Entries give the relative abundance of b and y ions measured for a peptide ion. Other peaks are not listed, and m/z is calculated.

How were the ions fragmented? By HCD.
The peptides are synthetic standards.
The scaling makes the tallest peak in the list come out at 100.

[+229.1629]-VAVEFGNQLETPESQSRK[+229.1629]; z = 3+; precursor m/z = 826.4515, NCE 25
310.208/3 = y3^2+
329.239/49 = b1
374.237/3 = y4^2+
376.276/11 = y1
400.276/26 = b2
417.753/50 = y5^2+
499.344/30 = b3
530.801/29 = y7^2+
581.325/100 = y8^2+
628.387/42 = b4
702.388/11 = y10^2+
747.467/4 = y4
766.418/11 = y11^2+
775.455/23 = b5
823.439/10 = y12^2+
832.477/10 = b6
834.500/3 = y5
851.950/29 = y13^2+
925.484/50 = y14^2+
946.520/10 = b7
990.005/38 = y15^2+
1039.539/29 = y16^2+
1051.539/6 = b17^2+
1060.595/39 = y7
1074.578/19 = b8
1075.058/72 = y17^2+
1161.642/68 = y8
1187.662/8 = b9
1316.705/27 = b10
1403.769/5 = y10
1417.752/9 = b11
1643.848/7 = b13

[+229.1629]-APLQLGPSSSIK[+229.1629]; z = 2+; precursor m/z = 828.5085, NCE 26
301.207/100 = b1
376.276/43 = y1
398.260/3 = b2
489.360/10 = y2
509.311/7 = y8^2+
511.344/18 = b3
573.340/6 = y9^2+
576.392/10 = y3
639.403/43 = b4
663.424/10 = y4
678.408/89 = y11^2+
750.456/5 = y5
752.487/49 = b5
809.508/25 = b6
847.509/43 = y6
904.530/88 = y7
993.593/4 = b8
1017.614/37 = y8
1080.625/5 = b9
1145.673/13 = y9
1167.657/6 = b10
1258.757/4 = y10
1280.741/15 = b11
1355.810/77 = y11

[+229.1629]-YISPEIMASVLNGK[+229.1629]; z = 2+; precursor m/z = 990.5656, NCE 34
376.276/15 = y1
393.234/100 = b1
433.297/34 = y2
506.318/81 = b2
547.340/37 = y3
593.350/84 = b3
660.424/34 = y4
694.394/1 = y11^2+
759.493/12 = y5
819.445/24 = b5
846.525/22 = y6
917.562/20 = y7
932.529/18 = b6
1048.602/19 = y8
1063.570/11 = b7
1134.607/8 = b8
1161.686/7 = y9
1221.639/7 = b9
1290.729/3 = y10
1320.707/4 = b10
1387.782/28 = y11
1433.791/4 = b11
1474.814/19 = y12
1547.834/2 = b12
1587.898/7 = y13

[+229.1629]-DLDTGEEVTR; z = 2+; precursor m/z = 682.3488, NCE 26
175.119/17 = y1
276.167/2 = y2
345.197/18 = b1
375.235/22 = y3
458.281/10 = b2
504.278/28 = y4
573.308/100 = b3
674.356/8 = b4
690.342/2 = y6
791.389/98 = y7
860.420/27 = b6
906.416/12 = y8
989.462/31 = b7
1019.500/16 = y9
1088.531/16 = b8
1189.579/11 = b9